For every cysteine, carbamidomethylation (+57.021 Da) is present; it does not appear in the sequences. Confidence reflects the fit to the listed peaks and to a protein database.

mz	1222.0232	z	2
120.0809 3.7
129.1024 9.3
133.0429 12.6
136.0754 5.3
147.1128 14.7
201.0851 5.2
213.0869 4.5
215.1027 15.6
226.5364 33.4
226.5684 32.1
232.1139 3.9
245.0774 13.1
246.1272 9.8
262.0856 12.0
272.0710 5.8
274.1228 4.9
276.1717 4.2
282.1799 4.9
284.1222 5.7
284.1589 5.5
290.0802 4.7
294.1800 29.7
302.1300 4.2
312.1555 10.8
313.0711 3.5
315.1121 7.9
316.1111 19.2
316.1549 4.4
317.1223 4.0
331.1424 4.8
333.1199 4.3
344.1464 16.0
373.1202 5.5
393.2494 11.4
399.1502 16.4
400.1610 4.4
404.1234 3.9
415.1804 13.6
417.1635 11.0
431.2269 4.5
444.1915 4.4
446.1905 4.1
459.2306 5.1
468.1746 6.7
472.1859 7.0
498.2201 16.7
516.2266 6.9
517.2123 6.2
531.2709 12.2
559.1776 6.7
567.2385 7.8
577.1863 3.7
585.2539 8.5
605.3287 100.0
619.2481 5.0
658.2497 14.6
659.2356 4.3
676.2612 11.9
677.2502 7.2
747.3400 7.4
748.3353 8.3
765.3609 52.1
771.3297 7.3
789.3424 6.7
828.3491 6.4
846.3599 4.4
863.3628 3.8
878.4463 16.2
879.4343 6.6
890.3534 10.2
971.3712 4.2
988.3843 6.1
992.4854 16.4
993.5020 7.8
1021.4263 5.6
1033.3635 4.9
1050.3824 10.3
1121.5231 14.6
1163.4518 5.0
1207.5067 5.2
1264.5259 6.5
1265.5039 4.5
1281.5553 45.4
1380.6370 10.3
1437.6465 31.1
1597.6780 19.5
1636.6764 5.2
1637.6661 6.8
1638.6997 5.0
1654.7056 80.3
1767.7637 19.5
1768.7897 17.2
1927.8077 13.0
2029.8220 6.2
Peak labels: 147.1128 [y1+ +K], 294.1800 [y2+ +F], 393.2494 [y3+ +V], 605.3287 [y5+ +PD], 765.3609 [y6+ +C], 878.4463 [y7+ +L], 992.4854 [y8+ +N], 1121.5231 [y9+ +E], 1281.5553 [y10+ +C], 1380.6370 [y11+ +V], 1437.6465 [y12+ +G], 1597.6780 [y13+ +C], 1654.7056 [y14+ +G], 1767.7637 [y15+ +I], 1927.8077 [y16+ +C], 215.1027 [b2+ +VD], 344.1464 [b3+ +E], 415.1804 [b4+ +A], 516.2266 [b5+ +T], 676.2612 [b6+ +C], 789.3424 [b7+ +I], 846.3599 [b8+ +G], 129.1024 [y1-H2O+], 276.1717 [y2-H2O+], 747.3400 [y6-H2O+], 748.3353 [y6-NH3+], 1264.5259 [y10-NH3+], 1636.6764 [y14-H2O+], 1637.6661 [y14-NH3+], 498.2201 [b5-H2O+], 658.2497 [b6-H2O+], 771.3297 [b7-H2O+], 828.3491 [b8-H2O+], 988.3843 [b9-H2O+], 316.1549 [a3+], 201.0851 [internal-EA], 213.0869 [internal-PD], 245.0774 [internal-DE], 246.1272 [internal-CI-CO], 262.0856 [internal-TC], 272.0710 [internal-CE-H2O], 274.1228 [internal-CI], 290.0802 [internal-CE], 312.1555 [internal-PDV], 315.1121 [internal-ATC-H2O], 316.1111 [internal-DEA], 331.1424 [internal-CIG], 333.1199 [internal-ATC], 373.1202 [internal-CPD], 404.1234 [internal-CEN], 417.1635 [internal-DEAT], 472.1859 [internal-CPDV], 120.0809 [Imm-F], 133.0429 [Imm-C(cam)]
Possible identities:
1) VDEATCIGCGVCENLCPDVFK (firm, 99%)
Calculated monoisotopic mass: 2442.0324 Da; Error: -0.2 ppm; Cleavages seen: 18 of 20; From protein: Ferredoxin (CBS1_07995, A0ABX5QT23); Taxon: Fervidobacterium changbaicum; Neutral mass: 2442.032 Da; Stretches of unproven order: V1-D2, P17-D18

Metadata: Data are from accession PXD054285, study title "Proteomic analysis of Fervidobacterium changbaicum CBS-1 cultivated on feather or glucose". Organism of origin: Fervidobacterium changbaicum. The sample: strain: CBS-1; genome: CP026721. The proteins underwent trypsin digestion. MS instrument: Orbitrap Exploris 480.